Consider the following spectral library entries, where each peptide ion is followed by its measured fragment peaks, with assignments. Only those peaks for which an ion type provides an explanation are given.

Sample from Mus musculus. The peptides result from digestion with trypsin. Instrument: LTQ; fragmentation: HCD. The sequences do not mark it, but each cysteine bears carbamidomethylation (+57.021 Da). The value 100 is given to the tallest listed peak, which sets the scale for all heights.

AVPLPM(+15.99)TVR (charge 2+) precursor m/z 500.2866
[143.118, 35%] = a2,[171.113, 9%] = b2,[175.119, 12%] = y1
[183.149, 71%] = internal-PL-CO,[197.128, 2%] = internal-VP,[201.123, 6%] = internal-TV
[211.144, 27%] = internal-PL,[268.165, 3%] = b3,[278.165, 8%] = y5-CH4SO++
[310.164, 58%] = y5++,[366.705, 5%] = y6++,[375.234, 3%] = y3
[415.233, 14%] = y7++,[458.271, 2%] = y4-CH4SO,[522.269, 3%] = y4
[555.324, 52%] = y5-CH4SO,[602.295, 2%] = y5-NH3,[619.322, 100%] = y5
[668.409, 3%] = y6-CH4SO,[732.405, 6%] = y6,[765.460, 42%] = y7-CH4SO
[829.458, 31%] = y7
Assignment confidence: 0.99

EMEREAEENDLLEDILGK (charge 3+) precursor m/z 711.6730
[130.086, 5%] = y1-NH3,[147.113, 8%] = y1,[186.123, 8%] = y2-H2O
[199.180, 7%] = internal-LL-CO,[201.123, 11%] = internal-DL-CO,[204.134, 46%] = y2
[227.175, 6%] = internal-LL,[229.118, 7%] = internal-DL,[230.077, 12%] = internal-ND
[233.095, 12%] = a2,[243.079, 6%] = b2-H2O,[243.134, 7%] = internal-LE
[245.076, 8%] = internal-ED,[317.218, 42%] = y3,[341.109, 10%] = internal-END-H2O
[343.161, 6%] = internal-NDL,[358.160, 32%] = internal-LED,[359.119, 7%] = internal-END
[430.302, 18%] = y4,[471.244, 20%] = internal-DLLE,[528.223, 10%] = b4-H2O
[545.329, 30%] = y5,[608.232, 11%] = b10-H2O++,[617.236, 11%] = b10++
[656.361, 11%] = y6-H2O,[657.265, 19%] = b5-H2O,[674.371, 80%] = y6
[675.281, 5%] = b5,[728.302, 41%] = b6-H2O,[746.312, 17%] = b6
[787.455, 100%] = y7,[847.361, 5%] = a7,[857.345, 43%] = b7-H2O
[875.355, 30%] = b7,[900.539, 26%] = y8,[976.401, 5%] = a8
[986.388, 18%] = b8-H2O,[1004.398, 24%] = b8,[1015.566, 13%] = y9
[1118.441, 6%] = b9,[1129.608, 7%] = y10,[1215.457, 25%] = b10-H2O
[1233.467, 60%] = b10,[1328.542, 5%] = b11-H2O,[1329.531, 7%] = b11-NH3
[1346.552, 11%] = b11
Assignment confidence: 0.99